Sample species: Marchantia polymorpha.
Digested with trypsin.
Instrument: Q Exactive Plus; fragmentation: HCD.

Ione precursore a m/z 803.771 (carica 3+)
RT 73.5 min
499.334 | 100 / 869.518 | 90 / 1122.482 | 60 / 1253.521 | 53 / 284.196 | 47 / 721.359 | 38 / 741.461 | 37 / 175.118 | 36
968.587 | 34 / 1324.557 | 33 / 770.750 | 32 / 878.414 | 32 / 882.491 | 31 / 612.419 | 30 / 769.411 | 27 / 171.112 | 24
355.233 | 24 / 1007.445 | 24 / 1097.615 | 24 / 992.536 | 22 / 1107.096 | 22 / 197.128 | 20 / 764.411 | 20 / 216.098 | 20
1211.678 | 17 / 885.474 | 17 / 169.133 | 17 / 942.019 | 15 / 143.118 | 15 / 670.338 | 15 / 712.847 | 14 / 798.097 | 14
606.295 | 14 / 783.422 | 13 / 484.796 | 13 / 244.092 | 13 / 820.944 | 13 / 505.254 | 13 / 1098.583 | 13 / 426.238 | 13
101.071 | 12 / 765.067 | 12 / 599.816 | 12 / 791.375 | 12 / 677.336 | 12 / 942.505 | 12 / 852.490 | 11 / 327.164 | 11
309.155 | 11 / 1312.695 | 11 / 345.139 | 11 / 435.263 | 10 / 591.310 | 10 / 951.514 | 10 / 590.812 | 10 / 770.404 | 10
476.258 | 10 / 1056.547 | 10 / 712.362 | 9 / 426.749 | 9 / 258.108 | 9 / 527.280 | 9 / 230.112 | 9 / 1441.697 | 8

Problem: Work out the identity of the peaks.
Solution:
immonium Q	101.071
a2	169.133
y1	175.118
b2	197.128
internal-SQ	216.098
internal-TQ	230.112
internal-NE	244.092
internal-QE	258.108
internal-PTQ-18	309.155
internal-PTQ	327.164
internal-TNE	345.139
b4	426.238
y7-17^2	426.749
y7^2	435.263
y8^2	484.796
y4	499.334
b5	527.280
y5	612.419
internal-PTQTLE	670.338
y6	741.461
y13^2	764.411
b7	769.411
y20^3	770.750
p-17^3	798.097
y14^2	820.944
y7-17	852.490
y7	869.518
b8	882.491
y15^2	885.474
y16^2	942.019
b9-18	951.514
y8	968.587
y17^2	992.536
y9	1097.615
y19-17^2	1098.583
y19^2	1107.096
y10	1211.678
b13	1441.697

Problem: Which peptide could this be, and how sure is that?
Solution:
  VPTQTLEISQTNEVQEIPVKR (almost certain)
Looks chimeric with: GILAMDESNATC[+57.0215]GLR [z=2] - b2 171.112, b3 284.196, b4 355.233, y4 505.254, y6 677.336, y8 878.414, y10 1122.482, y11 1253.521, y12 1324.557